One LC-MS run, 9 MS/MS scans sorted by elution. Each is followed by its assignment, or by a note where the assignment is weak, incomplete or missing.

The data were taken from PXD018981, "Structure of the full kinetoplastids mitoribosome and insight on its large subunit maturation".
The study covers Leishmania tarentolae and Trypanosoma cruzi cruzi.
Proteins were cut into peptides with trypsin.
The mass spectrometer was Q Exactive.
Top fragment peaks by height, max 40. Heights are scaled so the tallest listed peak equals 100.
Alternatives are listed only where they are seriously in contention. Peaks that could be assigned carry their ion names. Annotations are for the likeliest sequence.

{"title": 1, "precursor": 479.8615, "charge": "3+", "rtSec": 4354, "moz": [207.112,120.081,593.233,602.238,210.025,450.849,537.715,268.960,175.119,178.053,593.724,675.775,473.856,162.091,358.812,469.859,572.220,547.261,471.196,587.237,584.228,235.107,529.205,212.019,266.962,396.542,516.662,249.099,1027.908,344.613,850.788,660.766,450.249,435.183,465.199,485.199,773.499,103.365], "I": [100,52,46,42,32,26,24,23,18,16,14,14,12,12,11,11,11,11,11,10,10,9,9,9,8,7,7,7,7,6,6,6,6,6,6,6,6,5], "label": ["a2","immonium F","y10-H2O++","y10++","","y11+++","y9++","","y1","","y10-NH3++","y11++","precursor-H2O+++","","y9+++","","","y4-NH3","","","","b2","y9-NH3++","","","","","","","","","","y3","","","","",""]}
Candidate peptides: {"SFEDAQASNFQR, carrying a calcium ion in place of two protons (+37.947 Da) at an undetermined site": 0.40}

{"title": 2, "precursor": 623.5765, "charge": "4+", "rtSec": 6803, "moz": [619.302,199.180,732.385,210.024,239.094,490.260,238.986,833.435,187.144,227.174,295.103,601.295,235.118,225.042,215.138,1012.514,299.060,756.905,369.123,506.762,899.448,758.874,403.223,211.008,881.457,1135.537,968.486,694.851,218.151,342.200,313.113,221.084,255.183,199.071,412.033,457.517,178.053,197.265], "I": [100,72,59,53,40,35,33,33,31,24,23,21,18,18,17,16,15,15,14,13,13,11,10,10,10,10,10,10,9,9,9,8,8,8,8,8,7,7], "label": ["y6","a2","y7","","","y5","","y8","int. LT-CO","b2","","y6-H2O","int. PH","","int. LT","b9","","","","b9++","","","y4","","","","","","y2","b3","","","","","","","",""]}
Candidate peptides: {"LLDTTPHPHLLTN(deam)GFTLESNAAK": 0.90}
Modifications: deamidation on N13
Calculated mass: 2490.2755 Da
Mass error: +0.6 ppm

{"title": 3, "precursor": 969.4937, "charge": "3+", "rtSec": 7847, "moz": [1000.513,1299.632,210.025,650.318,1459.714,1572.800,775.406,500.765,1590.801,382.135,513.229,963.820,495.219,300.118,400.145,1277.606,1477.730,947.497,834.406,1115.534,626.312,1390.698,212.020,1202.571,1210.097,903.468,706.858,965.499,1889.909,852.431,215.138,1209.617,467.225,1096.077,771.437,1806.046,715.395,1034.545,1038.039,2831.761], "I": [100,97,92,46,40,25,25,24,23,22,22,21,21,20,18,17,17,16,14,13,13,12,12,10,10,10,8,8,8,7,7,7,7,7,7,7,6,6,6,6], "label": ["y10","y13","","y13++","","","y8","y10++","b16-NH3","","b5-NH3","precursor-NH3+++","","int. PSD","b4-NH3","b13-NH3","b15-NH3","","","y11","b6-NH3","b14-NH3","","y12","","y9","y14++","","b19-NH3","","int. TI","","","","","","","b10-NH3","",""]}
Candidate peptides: {"QSNSLIGTIHGGELSLPSDPQGGSQLSAR": 0.90}
Modifications: none
Calculated mass: 2905.4530 Da
Mass error: +2.2 ppm

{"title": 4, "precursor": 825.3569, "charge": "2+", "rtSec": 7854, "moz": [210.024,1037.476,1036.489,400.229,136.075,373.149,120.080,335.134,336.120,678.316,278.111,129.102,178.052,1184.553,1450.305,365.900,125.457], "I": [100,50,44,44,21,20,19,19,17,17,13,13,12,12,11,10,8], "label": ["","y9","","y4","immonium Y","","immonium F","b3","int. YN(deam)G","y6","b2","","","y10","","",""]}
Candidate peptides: {"YNGMFPFDYN(deam)GPAR": 0.90}
Modifications: deamidation on N10
Calculated mass: 1648.6980 Da
Mass error: +0.7 ppm

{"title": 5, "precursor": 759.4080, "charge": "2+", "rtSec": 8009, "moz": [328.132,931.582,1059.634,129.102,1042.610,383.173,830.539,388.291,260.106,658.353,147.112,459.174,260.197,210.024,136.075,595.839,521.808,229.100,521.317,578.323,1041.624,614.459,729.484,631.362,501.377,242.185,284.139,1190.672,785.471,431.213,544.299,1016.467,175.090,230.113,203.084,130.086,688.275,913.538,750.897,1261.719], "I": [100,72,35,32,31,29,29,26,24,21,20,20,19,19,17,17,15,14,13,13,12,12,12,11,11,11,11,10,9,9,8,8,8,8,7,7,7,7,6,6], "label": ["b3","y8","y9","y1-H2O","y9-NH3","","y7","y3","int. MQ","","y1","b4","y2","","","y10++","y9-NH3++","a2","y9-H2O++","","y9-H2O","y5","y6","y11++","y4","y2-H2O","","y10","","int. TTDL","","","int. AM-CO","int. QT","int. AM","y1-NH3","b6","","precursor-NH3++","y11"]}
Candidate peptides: {"C(pyrocam)IAMQTTDLLKLK": 0.75}

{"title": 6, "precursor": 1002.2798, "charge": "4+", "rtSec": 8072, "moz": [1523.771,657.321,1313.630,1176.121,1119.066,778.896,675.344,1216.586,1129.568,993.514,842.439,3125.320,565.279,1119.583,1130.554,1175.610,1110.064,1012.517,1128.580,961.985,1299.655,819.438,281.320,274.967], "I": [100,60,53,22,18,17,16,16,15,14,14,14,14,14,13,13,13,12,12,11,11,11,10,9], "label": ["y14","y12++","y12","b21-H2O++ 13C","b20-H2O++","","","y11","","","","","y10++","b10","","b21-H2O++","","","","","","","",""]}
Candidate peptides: {"QAKPAEYIAFHDALQQQTLTLIPLPSPSVWHYGGAR with an M+2 precursor": 0.60}

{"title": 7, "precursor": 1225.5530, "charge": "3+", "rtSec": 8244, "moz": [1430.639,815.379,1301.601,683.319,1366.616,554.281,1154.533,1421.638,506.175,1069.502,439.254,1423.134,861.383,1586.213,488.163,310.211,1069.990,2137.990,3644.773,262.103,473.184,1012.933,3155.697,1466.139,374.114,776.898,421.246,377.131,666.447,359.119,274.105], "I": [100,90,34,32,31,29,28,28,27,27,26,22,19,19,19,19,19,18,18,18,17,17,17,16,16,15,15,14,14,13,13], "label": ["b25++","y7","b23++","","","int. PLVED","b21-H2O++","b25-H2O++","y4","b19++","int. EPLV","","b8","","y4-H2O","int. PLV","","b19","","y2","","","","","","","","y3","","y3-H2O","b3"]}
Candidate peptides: {"N(deam)SATMQNLFNEHLSHIEGISTFEEEPLVEDEN": 0.80}

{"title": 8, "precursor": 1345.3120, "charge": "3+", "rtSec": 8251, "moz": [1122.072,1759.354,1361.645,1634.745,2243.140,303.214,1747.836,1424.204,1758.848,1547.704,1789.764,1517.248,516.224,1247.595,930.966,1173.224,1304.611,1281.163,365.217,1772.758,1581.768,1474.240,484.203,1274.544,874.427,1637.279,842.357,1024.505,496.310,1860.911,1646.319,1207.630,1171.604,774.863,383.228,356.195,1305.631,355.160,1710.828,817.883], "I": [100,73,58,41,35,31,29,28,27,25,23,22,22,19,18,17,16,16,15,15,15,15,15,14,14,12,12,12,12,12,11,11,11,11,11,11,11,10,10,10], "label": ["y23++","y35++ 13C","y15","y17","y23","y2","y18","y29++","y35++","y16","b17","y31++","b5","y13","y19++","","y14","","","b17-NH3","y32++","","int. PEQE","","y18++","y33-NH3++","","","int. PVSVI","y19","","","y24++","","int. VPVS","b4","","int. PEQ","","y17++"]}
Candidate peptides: {"GLANC(cam)PEQESVGDDFAVPVSVILSWGGPGSGSSTNAADRK with an M+2 precursor": 0.90}
Modifications: carbamidomethylation on C5
Calculated mass: 4030.8967 Da

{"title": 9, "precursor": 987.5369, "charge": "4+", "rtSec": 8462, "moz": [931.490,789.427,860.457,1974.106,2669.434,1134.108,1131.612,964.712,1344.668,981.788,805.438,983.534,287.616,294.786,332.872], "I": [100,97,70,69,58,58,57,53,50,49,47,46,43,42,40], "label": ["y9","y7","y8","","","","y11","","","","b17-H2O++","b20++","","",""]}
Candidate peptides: {"LILGTHGAGVVQHASVSQPLSVNFQSSVTVAAPAADLFR with an M+2 precursor": 0.50, "LILGTHGAGVVQHASVSQPLSVN(deam)FQSSVTVAAPAADLFR with an M+1 precursor": 0.05}